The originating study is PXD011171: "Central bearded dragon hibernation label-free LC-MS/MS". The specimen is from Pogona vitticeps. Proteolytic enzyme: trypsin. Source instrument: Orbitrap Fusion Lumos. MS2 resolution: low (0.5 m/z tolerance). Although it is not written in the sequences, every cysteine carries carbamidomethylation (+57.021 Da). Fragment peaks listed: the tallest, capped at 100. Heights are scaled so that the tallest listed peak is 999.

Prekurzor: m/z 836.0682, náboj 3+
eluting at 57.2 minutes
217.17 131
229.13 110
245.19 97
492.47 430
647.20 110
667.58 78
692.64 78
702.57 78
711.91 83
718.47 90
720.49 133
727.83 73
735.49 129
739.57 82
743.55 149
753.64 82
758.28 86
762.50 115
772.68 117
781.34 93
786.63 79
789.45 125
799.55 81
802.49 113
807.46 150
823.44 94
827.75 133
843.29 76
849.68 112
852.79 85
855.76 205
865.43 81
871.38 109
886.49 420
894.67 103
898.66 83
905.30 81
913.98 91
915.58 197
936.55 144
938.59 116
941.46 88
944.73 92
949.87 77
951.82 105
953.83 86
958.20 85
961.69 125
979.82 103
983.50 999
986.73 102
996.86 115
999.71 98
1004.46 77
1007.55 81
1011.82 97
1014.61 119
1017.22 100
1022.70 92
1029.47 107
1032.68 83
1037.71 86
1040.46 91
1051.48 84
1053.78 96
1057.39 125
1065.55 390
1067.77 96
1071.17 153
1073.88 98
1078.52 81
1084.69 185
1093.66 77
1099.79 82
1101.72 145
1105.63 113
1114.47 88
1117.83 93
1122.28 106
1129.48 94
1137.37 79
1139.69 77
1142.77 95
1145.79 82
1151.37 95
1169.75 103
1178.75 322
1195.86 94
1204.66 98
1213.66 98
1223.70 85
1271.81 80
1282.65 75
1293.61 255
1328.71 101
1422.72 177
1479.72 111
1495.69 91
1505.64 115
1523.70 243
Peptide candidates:
- TYRWLDTELDETPPARPVTDM - near certain, 99%
Mods: none
Elemental formula: C110H168N28O37S
Calculated mass: 2505.1846 Da
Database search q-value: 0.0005
Protein's organism: Pogona vitticeps
Observed mass: 2505.183 Da
Order not shown by the fragments: T1-L5, D6-T7, R16-V18, T19-M21
Identified fragments:
m/z 718.47: y6
m/z 789.45: y7
m/z 886.49: y8
m/z 983.50: y9
m/z 492.47: y9 2+
m/z 1084.69: y10
m/z 1213.66: y11
m/z 1328.71: y12
m/z 720.49: b5
m/z 936.55: b7
m/z 1065.55: b8
m/z 1178.75: b9
m/z 1293.61: b10
m/z 1422.72: b11
m/z 711.91: b11 2+
m/z 1523.70: b12
m/z 762.50: b12 2+
m/z 1071.17: b18 2+
m/z 702.57: b5-H2O
m/z 807.46: a6